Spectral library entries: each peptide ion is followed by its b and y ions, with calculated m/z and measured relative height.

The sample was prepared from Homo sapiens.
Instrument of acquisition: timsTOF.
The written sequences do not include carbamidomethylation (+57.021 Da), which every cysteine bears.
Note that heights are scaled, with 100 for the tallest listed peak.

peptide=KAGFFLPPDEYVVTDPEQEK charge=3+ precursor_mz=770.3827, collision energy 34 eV
630.309; 57 (y5),
664.382; 46 (b6),
682.848; 92 (b12 2+),
732.382; 74 (b13 2+),
745.336; 25 (y6),
761.434; 100 (b7),
846.384; 55 (y7),
945.452; 52 (y8),
973.514; 25 (b9),
1044.521; 37 (y9),
1102.557; 88 (b10),
1207.584; 38 (y10),
1364.688; 78 (b12)

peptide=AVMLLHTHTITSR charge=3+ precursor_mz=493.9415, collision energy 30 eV
302.153; 19 (b3),
363.199; 14 (y3),
408.222; 17 (y7 2+),
452.247; 24 (b8 2+),
476.283; 78 (y4),
476.752; 27 (y8 2+),
533.294; 40 (y9 2+),
559.313; 6 (b10 2+),
577.330; 72 (y5),
589.836; 20 (y10 2+),
655.356; 31 (y11 2+),
704.890; 25 (y12 2+),
714.389; 100 (y6),
815.437; 57 (y7),
903.487; 21 (b8),
952.496; 32 (y8),
1065.580; 13 (y9)

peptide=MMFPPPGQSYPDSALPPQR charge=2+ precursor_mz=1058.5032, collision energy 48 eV
410.157; 100 (b3),
497.283; 91 (y4),
758.336; 67 (b7),
768.436; 47 (y7),
886.395; 54 (b8),
980.516; 12 (y9)